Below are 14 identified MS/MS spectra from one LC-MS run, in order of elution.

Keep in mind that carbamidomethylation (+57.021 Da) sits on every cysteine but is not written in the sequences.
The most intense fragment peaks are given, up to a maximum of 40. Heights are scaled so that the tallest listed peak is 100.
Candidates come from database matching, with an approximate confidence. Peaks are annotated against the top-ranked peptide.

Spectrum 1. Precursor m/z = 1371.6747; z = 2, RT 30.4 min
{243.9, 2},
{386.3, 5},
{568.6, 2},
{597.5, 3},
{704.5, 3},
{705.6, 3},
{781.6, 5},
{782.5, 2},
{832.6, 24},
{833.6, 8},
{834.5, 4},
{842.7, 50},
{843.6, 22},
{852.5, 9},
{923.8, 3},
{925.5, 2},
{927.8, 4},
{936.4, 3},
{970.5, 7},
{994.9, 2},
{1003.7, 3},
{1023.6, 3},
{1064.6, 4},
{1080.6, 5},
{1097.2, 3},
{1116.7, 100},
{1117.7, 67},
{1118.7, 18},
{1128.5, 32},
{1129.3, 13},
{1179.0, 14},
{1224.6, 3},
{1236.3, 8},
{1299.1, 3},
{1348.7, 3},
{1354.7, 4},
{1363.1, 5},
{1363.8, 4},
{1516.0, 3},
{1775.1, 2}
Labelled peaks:
mz,ion
386.3,y4
781.6,y8
852.5,y9
923.8,y10
994.9,y11
1354.7,y15
1128.5,y25²⁺
1236.3,y27²⁺
925.5,b10
1179.0,y26²⁺ or b26²⁺
782.5,y8+i
Plausible peptides:
- AAEDTPPATASSDSSSTTAAAAPAKVPAAK - 90%
Explained intensity: 19%

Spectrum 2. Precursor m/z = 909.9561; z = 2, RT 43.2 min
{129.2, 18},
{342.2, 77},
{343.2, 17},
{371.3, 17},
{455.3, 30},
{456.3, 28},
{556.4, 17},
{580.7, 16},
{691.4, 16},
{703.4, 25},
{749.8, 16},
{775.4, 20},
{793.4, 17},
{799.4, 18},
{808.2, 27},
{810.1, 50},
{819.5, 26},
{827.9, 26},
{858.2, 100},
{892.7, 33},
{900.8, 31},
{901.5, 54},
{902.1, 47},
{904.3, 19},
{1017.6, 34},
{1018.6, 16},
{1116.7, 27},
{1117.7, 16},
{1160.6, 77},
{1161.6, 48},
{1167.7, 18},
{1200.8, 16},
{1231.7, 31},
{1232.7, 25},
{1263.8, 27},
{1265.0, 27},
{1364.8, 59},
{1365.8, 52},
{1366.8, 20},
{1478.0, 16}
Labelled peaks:
mz,ion
1017.6,y8
1263.8,y10
1364.8,y11
1478.0,y12
808.2,y13²⁺
342.2,b3
455.3,b4
556.4,b5
703.4,y5 or b6
1116.7,y9 or b10
900.8,prec-H2O²⁺
1018.6,y8+i
1365.8,y11+i
Plausible peptides:
- GFHITFVNTVYNHNR - 99%
Explained intensity: 35%

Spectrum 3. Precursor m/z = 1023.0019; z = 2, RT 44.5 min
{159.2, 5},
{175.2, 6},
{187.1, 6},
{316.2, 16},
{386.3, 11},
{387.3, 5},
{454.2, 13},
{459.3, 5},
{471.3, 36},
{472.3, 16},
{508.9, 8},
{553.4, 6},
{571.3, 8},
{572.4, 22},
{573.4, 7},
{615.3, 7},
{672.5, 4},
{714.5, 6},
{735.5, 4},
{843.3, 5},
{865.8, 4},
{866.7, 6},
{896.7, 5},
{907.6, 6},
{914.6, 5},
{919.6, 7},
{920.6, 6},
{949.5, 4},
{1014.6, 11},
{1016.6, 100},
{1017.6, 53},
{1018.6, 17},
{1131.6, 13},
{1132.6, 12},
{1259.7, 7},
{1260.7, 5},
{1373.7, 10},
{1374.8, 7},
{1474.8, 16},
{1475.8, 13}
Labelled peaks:
mz,ion
175.2,y1
471.3,y4
572.4,y5
735.5,y6
919.6,y8
1016.6,y9
508.9,y9²⁺
1131.6,y10
1259.7,y11
1373.7,y12
1474.8,y13
187.1,b2
316.2,b3
472.3,b5
571.3,b6
672.5,b7
914.6,b9
553.4,b6-H2O
159.2,a2
454.2,b5-H2O or y4-NH3
573.4,y5+i
1017.6,y9+i
1132.6,y10+i
1260.7,y11+i
1374.8,y12+i
1475.8,y13+i
Plausible peptides:
- SVEVGVTNQDPPSYTPQAR - 99%
Explained intensity: 81%

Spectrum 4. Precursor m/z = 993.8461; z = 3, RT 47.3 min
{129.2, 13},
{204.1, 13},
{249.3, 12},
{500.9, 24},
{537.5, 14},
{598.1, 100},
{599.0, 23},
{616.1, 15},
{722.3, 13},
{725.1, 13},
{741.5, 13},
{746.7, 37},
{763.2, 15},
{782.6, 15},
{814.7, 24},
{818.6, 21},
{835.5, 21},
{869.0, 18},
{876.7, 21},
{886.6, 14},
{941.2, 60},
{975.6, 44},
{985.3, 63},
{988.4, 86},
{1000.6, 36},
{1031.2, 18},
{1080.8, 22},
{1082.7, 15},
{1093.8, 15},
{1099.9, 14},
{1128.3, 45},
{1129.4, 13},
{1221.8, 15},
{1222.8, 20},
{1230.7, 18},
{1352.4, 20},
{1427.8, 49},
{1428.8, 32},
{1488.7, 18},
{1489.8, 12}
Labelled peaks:
mz,ion
537.5,y4
1093.8,y9
1230.7,y10
616.1,y10²⁺
722.3,y12²⁺
1031.2,y17²⁺
1099.9,y18²⁺
1128.3,y19²⁺
814.7,y21³⁺
1352.4,y23²⁺
725.1,b6
1082.7,b9
1000.6,b17²⁺
129.2,y1-H2O
249.3,a2
Plausible peptides:
- LYFDSVGHYSRPDVLHLTVNEHPRK - 90%
Explained intensity: 27%

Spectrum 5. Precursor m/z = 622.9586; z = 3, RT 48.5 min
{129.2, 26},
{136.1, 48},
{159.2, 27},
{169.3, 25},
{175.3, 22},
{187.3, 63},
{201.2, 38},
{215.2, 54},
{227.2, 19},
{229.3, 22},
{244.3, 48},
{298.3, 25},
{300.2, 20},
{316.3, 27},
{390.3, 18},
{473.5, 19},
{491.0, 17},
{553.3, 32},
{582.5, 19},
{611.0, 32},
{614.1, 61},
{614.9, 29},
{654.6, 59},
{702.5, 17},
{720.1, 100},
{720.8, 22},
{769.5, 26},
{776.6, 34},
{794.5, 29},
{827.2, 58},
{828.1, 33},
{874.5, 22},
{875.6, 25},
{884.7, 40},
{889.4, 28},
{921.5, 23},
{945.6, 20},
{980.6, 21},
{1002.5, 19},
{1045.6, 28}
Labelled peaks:
mz,ion
921.5,y7
582.5,y9²⁺
611.0,y10²⁺
654.6,y11²⁺
720.1,y12²⁺
776.6,y13²⁺
827.2,y14²⁺
884.7,y15²⁺
215.2,b2
316.3,b3
473.5,b9²⁺
129.2,y1-H2O
875.6,y15-H2O²⁺
298.3,b3-H2O
187.3,a2
Plausible peptides:
- VDTLMSGEIDCDDLRK - 99%
Explained intensity: 47% | Source protein: Serine decarboxylase (SDC, Q9MA74) | Location: 218-233

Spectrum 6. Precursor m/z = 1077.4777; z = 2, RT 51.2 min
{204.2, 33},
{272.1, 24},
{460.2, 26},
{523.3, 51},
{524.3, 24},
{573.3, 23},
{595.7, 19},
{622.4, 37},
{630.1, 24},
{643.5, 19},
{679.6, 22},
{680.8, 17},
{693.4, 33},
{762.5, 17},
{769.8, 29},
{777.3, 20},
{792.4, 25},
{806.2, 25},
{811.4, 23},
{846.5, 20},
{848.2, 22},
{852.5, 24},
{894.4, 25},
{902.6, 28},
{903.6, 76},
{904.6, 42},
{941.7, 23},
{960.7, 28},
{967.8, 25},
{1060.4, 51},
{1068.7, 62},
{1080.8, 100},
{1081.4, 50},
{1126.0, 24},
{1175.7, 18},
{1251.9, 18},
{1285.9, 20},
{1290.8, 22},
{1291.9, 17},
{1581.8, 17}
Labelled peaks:
mz,ion
523.3,y4
622.4,y5
693.4,y6
903.6,y8
1290.8,y12
1581.8,y15
848.2,y16²⁺
460.2,b5
573.3,b6
272.1,y2-NH3
846.5,b9-H2O
1068.7,prec-H2O²⁺
524.3,y4+i
904.6,y8+i
1291.9,y12+i
Plausible peptides:
- DGSEALGSM[+15.9949]GNDTPLAVM[+15.9949]SNR - 90%
Explained intensity: 41%

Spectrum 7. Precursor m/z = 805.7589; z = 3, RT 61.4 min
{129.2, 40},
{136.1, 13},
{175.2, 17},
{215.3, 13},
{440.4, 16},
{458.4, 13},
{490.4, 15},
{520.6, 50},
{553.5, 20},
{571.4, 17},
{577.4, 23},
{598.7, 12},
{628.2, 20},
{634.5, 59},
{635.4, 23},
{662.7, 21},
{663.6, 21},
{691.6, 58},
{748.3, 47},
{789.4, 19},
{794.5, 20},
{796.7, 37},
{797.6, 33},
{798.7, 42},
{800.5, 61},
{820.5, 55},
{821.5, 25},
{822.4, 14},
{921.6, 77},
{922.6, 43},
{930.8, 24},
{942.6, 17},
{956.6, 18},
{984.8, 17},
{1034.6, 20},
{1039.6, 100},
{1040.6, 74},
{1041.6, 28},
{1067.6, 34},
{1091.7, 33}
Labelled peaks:
mz,ion
175.2,y1
490.4,y4
577.4,y5
634.5,y6
820.5,y7
921.6,y8
1034.6,y9
1091.7,y10
691.6,b15²⁺
748.3,b16²⁺
798.7,b17²⁺
635.4,y6+i
821.5,y7+i
922.6,y8+i
Plausible peptides:
- VKPGHTIATSGFGAGLTWGSAIMR - 90%
Explained intensity: 42% | Source protein: Beta-ketoacyl-[acyl-carrier-protein] synthase III, chloroplastic (At1g62640, P49243) | Location: 379-402

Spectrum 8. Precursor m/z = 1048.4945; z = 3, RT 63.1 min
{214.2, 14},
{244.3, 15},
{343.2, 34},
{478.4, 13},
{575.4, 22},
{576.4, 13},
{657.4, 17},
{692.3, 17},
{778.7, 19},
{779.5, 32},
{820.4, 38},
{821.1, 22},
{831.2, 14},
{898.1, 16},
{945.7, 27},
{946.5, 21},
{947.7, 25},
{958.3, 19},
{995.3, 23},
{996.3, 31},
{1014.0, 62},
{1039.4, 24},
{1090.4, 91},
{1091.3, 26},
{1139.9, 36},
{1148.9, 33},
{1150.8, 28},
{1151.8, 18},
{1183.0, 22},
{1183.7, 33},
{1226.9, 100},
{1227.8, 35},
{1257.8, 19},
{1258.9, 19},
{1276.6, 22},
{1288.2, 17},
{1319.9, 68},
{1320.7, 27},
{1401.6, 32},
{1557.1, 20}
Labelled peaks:
mz,ion
478.4,y4
575.4,y5
1557.1,y14
945.7,y17²⁺
1090.4,y20²⁺
1139.9,y21²⁺
1183.0,y22²⁺
1226.9,y23²⁺
1319.9,y25²⁺
1401.6,y26²⁺
214.2,b2
343.2,b3
692.3,b6
947.7,b9-H2O
Plausible peptides:
- VNEYSVSSVSSDSM[+15.9949]VPDQALKEEAPISMK - 90%
Explained intensity: 45%

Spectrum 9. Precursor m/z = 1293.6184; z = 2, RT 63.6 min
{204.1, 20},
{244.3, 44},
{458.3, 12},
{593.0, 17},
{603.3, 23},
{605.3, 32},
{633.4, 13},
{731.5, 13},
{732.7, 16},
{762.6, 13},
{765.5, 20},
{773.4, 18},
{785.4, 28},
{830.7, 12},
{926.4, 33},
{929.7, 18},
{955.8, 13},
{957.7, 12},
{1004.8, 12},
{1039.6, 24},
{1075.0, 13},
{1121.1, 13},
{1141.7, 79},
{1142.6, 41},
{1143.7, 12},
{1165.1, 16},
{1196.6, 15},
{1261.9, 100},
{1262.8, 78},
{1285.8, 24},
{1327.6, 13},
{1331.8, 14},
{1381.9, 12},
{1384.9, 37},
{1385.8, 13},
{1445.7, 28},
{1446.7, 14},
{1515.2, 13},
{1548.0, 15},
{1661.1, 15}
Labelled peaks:
mz,ion
603.3,y5
731.5,y6
830.7,y7
929.7,y8
1141.7,y10
1384.9,y13
1548.0,y14
1661.1,y15
458.3,b4
605.3,b5
926.4,b8
1039.6,b9
1445.7,b13
765.5,y14-H2O²⁺
785.4,a7
1142.6,y10+i
1385.8,y13+i
1446.7,b13+i
Plausible peptides:
- AQEEM[+15.9949]AHLLYGADPDVVQPMTVR - 99%
Explained intensity: 48%

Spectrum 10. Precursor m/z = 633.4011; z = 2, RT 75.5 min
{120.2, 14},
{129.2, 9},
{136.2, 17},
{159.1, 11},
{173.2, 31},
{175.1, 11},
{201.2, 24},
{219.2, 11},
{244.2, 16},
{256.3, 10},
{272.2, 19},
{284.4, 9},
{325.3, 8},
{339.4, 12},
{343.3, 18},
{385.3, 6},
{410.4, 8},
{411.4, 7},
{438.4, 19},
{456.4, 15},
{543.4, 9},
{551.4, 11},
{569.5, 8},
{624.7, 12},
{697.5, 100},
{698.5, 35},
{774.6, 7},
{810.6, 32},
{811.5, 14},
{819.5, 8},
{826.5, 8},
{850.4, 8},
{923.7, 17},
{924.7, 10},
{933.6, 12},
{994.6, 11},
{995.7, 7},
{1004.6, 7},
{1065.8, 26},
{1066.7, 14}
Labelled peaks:
mz,ion
175.1,y1
697.5,y6
810.6,y7
923.7,y8
994.6,y9
1065.8,y10
201.2,b2
272.2,b3
343.3,b4
456.4,b5
569.5,b6
325.3,b4-H2O
438.4,b5-H2O
551.4,b6-H2O
173.2,a2
244.2,a3
624.7,prec-H2O²⁺
698.5,y6+i
811.5,y7+i
924.7,y8+i
995.7,y9+i
1066.7,y10+i
Plausible peptides:
- TVAALLPIAQIR - 99%
Explained intensity: 73%

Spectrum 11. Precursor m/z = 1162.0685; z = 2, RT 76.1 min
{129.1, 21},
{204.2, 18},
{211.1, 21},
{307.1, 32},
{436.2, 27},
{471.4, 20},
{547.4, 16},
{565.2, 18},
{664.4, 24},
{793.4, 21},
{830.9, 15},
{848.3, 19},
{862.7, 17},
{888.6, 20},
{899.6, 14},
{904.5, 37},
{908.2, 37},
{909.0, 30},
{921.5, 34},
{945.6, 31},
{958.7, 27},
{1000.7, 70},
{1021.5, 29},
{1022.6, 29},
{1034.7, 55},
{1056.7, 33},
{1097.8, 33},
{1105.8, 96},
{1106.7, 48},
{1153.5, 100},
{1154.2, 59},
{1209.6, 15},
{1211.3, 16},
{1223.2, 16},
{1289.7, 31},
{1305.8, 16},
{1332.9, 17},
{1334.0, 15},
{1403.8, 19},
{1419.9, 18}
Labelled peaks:
mz,ion
307.1,y2
436.2,y3
565.2,y4
664.4,y5
793.4,y6
921.5,y7
1034.7,y8
1332.9,y11
1419.9,y12
1000.7,y17²⁺
1105.8,y19²⁺
211.1,b2
471.4,b4
904.5,b8
1289.7,b12
129.1,y1-H2O
1153.5,prec-H2O²⁺
1334.0,y11+i
Plausible peptides:
- LPLFGCTDSAQVLKEVEECK - 99%
Explained intensity: 54%

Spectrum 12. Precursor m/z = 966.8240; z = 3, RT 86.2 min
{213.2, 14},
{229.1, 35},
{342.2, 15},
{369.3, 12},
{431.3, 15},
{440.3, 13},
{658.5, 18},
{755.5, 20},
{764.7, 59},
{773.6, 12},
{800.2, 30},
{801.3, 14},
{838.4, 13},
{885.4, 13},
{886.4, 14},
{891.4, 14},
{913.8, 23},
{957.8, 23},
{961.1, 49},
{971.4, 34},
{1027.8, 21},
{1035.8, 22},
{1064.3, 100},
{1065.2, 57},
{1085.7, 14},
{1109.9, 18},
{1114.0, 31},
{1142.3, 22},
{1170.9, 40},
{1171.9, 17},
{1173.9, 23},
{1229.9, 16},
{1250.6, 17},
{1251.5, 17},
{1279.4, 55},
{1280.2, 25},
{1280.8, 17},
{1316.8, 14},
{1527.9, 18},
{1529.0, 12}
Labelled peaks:
mz,ion
658.5,y6
1527.9,y14
764.7,y14²⁺
800.2,y15²⁺
885.4,y17²⁺
913.8,y18²⁺
971.4,y19²⁺
1035.8,y20²⁺
1064.3,y21²⁺
1114.0,y22²⁺
1170.9,y23²⁺
1250.6,y24²⁺
1279.4,y25²⁺
229.1,b3
342.2,b4
755.5,y14-H2O²⁺ or b8-NH3
961.1,prec-H2O³⁺
1529.0,y14+i
Plausible peptides:
- NGGLGCNVGEDGGLAPDISSLKEGLELVK - 90%
Explained intensity: 59%

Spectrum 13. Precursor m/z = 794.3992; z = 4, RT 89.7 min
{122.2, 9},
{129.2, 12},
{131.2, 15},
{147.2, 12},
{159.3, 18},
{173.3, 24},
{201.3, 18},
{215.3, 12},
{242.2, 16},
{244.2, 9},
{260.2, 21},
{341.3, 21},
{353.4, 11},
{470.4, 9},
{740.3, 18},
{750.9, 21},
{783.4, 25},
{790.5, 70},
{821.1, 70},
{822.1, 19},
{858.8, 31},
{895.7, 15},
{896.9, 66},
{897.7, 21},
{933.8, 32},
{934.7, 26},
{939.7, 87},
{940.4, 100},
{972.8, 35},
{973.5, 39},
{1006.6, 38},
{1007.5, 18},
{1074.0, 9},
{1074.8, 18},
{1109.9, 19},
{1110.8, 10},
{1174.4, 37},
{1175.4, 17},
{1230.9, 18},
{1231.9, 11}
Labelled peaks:
mz,ion
147.2,y1
895.7,y15²⁺
1074.0,y18²⁺
1109.9,y19²⁺
740.3,y19³⁺
1174.4,y20²⁺
783.4,y20³⁺
1230.9,y21²⁺
858.8,y22³⁺
896.9,y23³⁺
939.7,y24³⁺
972.8,y25³⁺
1006.6,y26³⁺
242.2,b3-H2O
341.3,b4-H2O
940.4,b9-NH3
131.2,a2
129.2,y1-H2O or y2-H2O²⁺
260.2,b3 or y4²⁺
470.4,b5-H2O or b9-H2O²⁺
821.1,y21³⁺ or b15-H2O²⁺
Plausible peptides:
- SATVENLIEAGYHSWSNLLLRGEDDEKK - 90%
Explained intensity: 63%

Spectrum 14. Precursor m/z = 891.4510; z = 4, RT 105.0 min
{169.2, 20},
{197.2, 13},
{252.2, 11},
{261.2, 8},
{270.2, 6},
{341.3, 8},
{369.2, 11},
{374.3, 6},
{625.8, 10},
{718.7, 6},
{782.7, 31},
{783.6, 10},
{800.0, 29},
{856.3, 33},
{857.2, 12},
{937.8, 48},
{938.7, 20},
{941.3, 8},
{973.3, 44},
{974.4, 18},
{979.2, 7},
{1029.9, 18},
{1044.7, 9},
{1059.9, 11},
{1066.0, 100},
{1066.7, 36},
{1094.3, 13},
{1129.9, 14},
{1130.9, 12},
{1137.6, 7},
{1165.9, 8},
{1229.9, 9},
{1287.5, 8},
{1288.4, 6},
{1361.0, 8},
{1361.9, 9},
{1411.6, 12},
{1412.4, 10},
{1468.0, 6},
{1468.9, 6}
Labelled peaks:
mz,ion
718.7,y12²⁺
782.7,y14²⁺
856.3,y15²⁺
937.8,y16²⁺
973.3,y17²⁺
1029.9,y18²⁺
1094.3,y19²⁺
1129.9,y20²⁺
1229.9,y22²⁺
1361.0,y24²⁺
1411.6,y25²⁺
1468.0,y26²⁺
979.2,y26³⁺
1066.0,y28³⁺
270.2,b3
369.2,b4
252.2,b3-H2O
341.3,a4
941.3,y25³⁺ or y8-NH3
1287.5,y23²⁺ or b12-H2O
Plausible peptides:
- ATPVPYLTFDEAAELAYFGAQVLHPQSM[+15.9949]RPAR - 98%
Explained intensity: 61% | Source protein: Aspartokinase 1, chloroplastic (AK1, Q9LYU8) | Location: 328-359

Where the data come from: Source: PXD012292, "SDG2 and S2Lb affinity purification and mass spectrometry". Taxon: Arabidopsis thaliana. Affinity purification-mass spectrometry was used to identify proteins interacting with the Arabidopsis histone H3K4 methyltransferase SDG2 and the COMPASS-like subunit S2Lb. Immunoprecipitates from myc-SDG2 and S2Lb-GFP expressing seedlings were compared with wild-type seedling controls across biological replicates. The sample: material: seedlings; time: 10 days old. Cleaved with trypsin. Run on Orbitrap Fusion. Expect fragment mass errors of up to 0.5 m/z.